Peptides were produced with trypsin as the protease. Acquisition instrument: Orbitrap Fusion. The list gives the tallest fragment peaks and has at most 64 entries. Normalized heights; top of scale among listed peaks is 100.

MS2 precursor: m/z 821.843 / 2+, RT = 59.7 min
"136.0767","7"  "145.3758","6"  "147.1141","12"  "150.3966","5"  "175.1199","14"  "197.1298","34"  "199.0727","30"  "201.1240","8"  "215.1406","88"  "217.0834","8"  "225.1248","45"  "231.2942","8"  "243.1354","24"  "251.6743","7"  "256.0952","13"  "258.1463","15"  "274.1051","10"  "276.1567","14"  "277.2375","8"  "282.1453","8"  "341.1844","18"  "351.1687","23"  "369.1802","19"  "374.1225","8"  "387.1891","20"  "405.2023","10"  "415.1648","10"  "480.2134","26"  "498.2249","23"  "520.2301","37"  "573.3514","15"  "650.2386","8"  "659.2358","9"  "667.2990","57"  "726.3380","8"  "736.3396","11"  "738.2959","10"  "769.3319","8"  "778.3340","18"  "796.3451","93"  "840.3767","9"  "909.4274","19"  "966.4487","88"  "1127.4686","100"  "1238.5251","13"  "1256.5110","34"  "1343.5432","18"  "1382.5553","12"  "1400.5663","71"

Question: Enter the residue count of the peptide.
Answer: 14 residues in total.

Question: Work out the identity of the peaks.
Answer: 147.1141 y1 +K, 276.1567 y2 +E, 405.2023 y3 +E, 520.2301 y4 +D, 667.2990 y5 +F, 796.3451 y6 +E, 909.4274 y7 +I, 966.4487 y8 +G, 1127.4686 y9 +C[Carboxymethyl], 1256.5110 y10 +E, 1343.5432 y11 +S, 1400.5663 y12 +G, 243.1354 b2 +EL, 387.1891 b4 +GS, 258.1463 y2-H2O, 778.3340 y6-H2O, 1382.5553 y12-H2O, 225.1248 b2-H2O, 282.1453 b3-H2O, 369.1802 b4-H2O, 498.2249 b5-H2O, 659.2358 b6-H2O, 215.1406 a2, 199.0727 int SE-H2O, 217.0834 int SE, 256.0952 int GSE-H2O, 274.1051 int GSE, 374.1225 int DEE

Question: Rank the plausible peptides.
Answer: ELGSEC[Carboxymethyl]GIEFDEEK
How sure: confident
Other candidates: -

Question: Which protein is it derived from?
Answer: Dolichyl-diphosphooligosaccharide--protein glycosyltransferase 48 kDa subunit (Ddost, O54734), residues 125 to 138.

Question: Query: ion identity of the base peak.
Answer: The ion y9 gives the peak at m/z 1127.4686; it corresponds to the last 9 residues (CGIEFDEEK), charge 1+.

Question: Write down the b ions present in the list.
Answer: b2 and b4.

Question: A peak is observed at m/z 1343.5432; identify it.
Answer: m/z 1343.5432 is assigned as y11, that is, the last 11 residues (SECGIEFDEEK), charge 1+.